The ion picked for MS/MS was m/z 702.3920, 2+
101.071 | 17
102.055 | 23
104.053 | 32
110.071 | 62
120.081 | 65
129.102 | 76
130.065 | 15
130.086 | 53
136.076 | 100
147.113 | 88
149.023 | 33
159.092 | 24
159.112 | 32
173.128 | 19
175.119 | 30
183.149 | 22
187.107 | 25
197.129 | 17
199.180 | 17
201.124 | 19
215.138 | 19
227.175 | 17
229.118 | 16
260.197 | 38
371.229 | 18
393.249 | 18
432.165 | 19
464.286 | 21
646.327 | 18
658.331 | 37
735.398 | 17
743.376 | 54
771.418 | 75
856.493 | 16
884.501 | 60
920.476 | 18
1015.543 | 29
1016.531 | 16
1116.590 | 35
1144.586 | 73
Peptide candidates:
1) RC(cam)DIILLMEIK | near certain
Mods: carbamidomethylation on C2
Formula: C61H110N16O17S2
Precursor mass error: +1.3 ppm
Explained intensity: 47%
Bonds covered: 7 of 10
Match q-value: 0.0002
Residues the ladder does not order: R1-D3
Peak identities: y1 147.113 | y1-H2O 129.102 | b6 771.418 | b9 1144.586 | b7 884.501 | y1-NH3 130.086 | y2 260.197 | b5 658.331 | a9 1116.590 | imm M 104.053 | b8 1015.543 | imm E 102.055 | b3 432.165 | y3-H2O 371.229

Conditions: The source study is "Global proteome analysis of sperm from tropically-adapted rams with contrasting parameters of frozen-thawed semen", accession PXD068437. Source species: Ovis aries. Conditions of this sample: strain: hair sheep. Digestion of the proteins employed trypsin. MS instrument: Q Exactive Plus.